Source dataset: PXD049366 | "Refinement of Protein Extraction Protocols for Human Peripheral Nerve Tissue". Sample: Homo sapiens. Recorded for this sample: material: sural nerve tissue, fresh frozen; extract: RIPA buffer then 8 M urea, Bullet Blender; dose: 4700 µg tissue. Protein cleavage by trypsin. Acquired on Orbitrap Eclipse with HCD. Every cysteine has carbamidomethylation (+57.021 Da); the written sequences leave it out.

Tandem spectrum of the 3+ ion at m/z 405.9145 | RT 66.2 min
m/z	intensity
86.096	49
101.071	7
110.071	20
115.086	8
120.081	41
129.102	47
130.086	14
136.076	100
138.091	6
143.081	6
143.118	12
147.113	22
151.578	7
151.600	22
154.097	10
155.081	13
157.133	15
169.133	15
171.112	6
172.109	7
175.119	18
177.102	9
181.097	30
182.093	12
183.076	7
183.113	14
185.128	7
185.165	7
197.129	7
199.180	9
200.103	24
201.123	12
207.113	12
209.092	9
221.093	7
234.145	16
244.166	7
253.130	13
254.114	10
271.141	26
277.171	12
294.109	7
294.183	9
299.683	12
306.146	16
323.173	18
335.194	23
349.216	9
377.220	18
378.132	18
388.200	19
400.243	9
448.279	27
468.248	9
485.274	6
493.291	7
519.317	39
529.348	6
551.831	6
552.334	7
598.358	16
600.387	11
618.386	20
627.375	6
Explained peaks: 147.11 = y1, 234.15 = y2, 335.19 = y3, 448.28 = y4, 519.32 = y5, 618.39 = y6, 551.83 = y10^2+, 598.36 = b5, 299.68 = b5^2+, 349.22 = b6^2+, 129.10 = y1-H2O, 130.09 = y1-NH3, 400.24 = prec-NH3^3+, 485.27 = int KN[+0.9840]LQ, 86.10 = immonium L/I, 101.07 = immonium Q, 552.33 = y10^2+ iso1
Best hit: IKN[+0.9840]LQVALTSK (leaning); IKNLQ[+0.9840]VALTSK (doubtful)
Protein match: Collagen alpha-3(VI) chain (COL6A3, P12111)